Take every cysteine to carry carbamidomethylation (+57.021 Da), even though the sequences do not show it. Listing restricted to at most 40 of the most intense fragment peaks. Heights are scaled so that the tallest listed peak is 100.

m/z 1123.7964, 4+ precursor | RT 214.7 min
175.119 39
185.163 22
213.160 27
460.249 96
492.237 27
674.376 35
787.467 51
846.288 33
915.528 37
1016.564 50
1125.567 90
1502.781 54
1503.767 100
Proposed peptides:
- VIMMCELPSNALLADEFLEFFDGFSIGSNDLTQLTLGLDR, 60%
Precursor neutral mass: 4491.156 Da
Fragment annotation: 175.119 [y1+], 460.249 [y4+], 674.376 [y6+], 787.467 [y7+], 915.528 [y8+], 1016.564 [y9+], 1502.781 [y14+], 213.160 [b2+], 185.163 [a2+]

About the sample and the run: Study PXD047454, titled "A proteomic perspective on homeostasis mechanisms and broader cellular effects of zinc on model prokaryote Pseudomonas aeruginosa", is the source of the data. Biological source: Pseudomonas aeruginosa PAO1. Conditions of this sample: material: cells; medium: M9 minimal medium; time: 16 h (mid-log phase). The enzyme used for digestion was trypsin. Instrument of acquisition: Q Exactive.